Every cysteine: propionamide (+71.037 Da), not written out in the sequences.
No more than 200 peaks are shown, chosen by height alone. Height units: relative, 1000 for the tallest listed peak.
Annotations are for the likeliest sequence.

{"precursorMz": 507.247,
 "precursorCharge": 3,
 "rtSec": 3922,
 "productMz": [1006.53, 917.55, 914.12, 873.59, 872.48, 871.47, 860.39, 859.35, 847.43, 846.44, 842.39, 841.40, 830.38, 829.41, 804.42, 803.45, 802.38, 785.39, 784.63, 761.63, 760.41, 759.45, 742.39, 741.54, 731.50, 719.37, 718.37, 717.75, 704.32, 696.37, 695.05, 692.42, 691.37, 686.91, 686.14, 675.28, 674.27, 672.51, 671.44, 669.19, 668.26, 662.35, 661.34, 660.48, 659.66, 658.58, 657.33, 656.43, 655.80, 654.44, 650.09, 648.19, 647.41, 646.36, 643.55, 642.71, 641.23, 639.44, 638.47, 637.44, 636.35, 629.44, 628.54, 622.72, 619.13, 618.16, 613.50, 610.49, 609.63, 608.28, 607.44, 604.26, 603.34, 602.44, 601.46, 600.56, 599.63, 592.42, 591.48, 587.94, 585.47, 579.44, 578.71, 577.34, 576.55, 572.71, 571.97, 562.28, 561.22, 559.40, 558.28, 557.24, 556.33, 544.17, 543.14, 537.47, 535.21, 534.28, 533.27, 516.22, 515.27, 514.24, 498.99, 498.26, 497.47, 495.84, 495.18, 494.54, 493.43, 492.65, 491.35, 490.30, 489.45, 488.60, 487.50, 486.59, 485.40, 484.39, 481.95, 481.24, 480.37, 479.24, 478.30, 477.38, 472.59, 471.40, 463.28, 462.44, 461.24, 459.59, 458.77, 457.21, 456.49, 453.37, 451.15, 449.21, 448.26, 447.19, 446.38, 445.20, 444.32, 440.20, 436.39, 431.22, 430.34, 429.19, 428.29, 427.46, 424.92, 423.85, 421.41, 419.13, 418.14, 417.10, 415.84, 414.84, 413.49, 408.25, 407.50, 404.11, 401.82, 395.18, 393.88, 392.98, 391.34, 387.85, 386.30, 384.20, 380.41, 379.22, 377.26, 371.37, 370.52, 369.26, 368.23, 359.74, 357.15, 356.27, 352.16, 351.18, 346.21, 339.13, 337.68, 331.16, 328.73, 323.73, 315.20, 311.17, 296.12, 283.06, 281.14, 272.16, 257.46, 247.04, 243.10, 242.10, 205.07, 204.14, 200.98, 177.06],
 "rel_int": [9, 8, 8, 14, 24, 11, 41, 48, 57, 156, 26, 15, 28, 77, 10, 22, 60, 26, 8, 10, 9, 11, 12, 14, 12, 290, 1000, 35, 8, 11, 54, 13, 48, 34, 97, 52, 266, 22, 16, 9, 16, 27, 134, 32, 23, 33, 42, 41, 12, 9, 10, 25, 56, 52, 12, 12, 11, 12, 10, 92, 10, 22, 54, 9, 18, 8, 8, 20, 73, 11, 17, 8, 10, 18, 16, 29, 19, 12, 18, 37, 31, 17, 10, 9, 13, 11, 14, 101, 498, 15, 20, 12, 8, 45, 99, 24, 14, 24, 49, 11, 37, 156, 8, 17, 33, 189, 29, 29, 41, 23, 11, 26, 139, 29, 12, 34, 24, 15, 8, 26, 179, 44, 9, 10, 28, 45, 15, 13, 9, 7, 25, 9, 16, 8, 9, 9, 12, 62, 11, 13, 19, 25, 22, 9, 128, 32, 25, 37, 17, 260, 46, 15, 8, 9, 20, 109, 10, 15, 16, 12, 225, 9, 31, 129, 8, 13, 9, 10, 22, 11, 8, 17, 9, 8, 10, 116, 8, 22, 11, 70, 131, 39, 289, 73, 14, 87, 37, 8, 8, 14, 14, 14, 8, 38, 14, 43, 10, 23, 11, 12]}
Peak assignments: 204.14 is y2, 351.18 is y3, 514.24 is y4, 661.34 is y5, 718.37 is y6, 359.74 is y6(2+), 846.44 is y7, 423.85 is y7(2+), 480.37 is y8(2+), 637.44 is y11(2+), 247.04 is b2, 346.21 is b3, 447.19 is b4, 561.22 is b5, 674.27 is b6, 337.68 is b6(2+), 802.38 is b7, 401.82 is b7(2+), 859.35 is b8, 430.34 is b8(2+), 429.19 is b4-18, 543.14 is b5-18, 392.98 is b7-18(2+), 352.16 is y3 M+1, 448.26 is b4 M+1, 515.27 is y4 M+1, 562.28 is b5 M+1, 662.35 is y5 M+1, 675.28 is b6 M+1, 719.37 is y6 M+1, 803.45 is b7 M+1, 847.43 is y7 M+1
Top hit: MDVTNLQGFYFGK (confidence 99%)
Modified residues: none; Formula: C70H102N16O20S; Calculated monoisotopic mass: 1518.7177 Da; Matched intensity: 55%; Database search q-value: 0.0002

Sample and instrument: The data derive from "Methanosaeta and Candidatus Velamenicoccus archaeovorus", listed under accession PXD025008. Recorded for this sample: run type: fraction series; organism: Methanosaeta and Candidatus Velamenicoccus archaeovorus (enrichment culture); material: cells; medium: methanogenic medium with limonene as carbon source; extract: 10 000 S pellet (10kS cells); fraction: gel slice 04. Digestion of the proteins employed trypsin. Acquisition: CID on LTQ Orbitrap Velos. Fragments were measured at unit resolution, so match them within 0.5 m/z.